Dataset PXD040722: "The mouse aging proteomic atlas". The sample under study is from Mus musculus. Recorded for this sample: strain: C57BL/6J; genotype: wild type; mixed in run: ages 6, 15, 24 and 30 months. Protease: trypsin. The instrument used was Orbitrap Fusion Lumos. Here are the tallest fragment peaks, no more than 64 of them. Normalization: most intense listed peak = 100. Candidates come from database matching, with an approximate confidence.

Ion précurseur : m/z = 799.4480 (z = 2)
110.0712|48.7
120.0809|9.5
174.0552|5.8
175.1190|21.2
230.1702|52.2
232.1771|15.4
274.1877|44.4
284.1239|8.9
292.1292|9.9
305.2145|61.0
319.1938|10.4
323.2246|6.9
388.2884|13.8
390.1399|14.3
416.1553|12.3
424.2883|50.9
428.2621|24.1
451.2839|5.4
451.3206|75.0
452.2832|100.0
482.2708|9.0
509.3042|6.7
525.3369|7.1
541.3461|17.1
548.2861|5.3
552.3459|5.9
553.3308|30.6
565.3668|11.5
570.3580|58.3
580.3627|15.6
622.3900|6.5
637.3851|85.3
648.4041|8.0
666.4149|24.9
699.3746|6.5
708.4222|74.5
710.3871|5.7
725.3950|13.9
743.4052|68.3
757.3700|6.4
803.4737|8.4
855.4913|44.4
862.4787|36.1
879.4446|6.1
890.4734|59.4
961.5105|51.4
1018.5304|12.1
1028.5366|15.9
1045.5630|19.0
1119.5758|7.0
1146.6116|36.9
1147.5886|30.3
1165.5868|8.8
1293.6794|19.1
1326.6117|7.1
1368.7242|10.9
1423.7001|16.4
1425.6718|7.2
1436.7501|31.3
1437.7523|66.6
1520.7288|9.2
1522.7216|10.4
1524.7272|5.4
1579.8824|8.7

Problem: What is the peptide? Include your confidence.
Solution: [TMTpro]-FTW[Trp->Kynurenin]FAGEK[TMTpro]
Confidence in the match: 90%

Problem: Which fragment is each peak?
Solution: 451.3206 [y1]; 580.3627 [y2]; 637.3851 [y3]; 708.4222 [y4]; 855.4913 [y5]; 1045.5630 [y6]; 1146.6116 [y7]; 452.2832 [b1]; 553.3308 [b2]; 743.4052 [b3]; 890.4734 [b4]; 961.5105 [b5]; 1018.5304 [b6]; 1028.5366 [y6-NH3]; 725.3950 [b3-H2O]; 424.2883 [a1]; 525.3369 [a2]; 862.4787 [a4]; 292.1292 [internal TW[Trp->Kynurenin]]; 120.0809 [Imm-F]; 305.2145 [tag ion]

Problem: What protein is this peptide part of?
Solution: Glutathione S-transferase Mu 5 (Gstm5, P48774), residues 148 to 155.